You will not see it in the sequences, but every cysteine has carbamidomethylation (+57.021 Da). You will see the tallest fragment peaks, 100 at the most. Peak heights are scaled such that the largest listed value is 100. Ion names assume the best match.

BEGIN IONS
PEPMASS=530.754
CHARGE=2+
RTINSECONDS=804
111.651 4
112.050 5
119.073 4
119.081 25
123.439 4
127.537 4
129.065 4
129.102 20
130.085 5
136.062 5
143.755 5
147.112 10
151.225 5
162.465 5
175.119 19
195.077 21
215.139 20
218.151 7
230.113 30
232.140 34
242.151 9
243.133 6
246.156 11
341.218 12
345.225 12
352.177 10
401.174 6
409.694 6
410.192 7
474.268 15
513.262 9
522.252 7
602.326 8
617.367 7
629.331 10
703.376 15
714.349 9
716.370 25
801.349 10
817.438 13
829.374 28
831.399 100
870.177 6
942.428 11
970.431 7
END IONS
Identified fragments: 175.119 y1 +R, 246.156 y2 +A, 345.225 y3 +V, 474.268 y4 +E, 602.326 y5 +Q, 716.370 y6 +N, 831.399 y7 +D, 230.113 b2 +TQ, 942.428 y8-NH3
Assignment: TQDNQEVAR (prob. 0.99)
Chemical formula: C41H69N15O18
Theoretical neutral mass: 1059.4945 Da
Cleavages seen: 7 of 8
Species: Arabidopsis thaliana
Neutral mass: 1059.493 Da
Order not shown by the fragments: T1-Q2

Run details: In terms of species, the sample is from Arabidopsis thaliana. Proteolysis: trypsin. For these measurements the instrument was Orbitrap Fusion Lumos and fragmentation was done by HCD.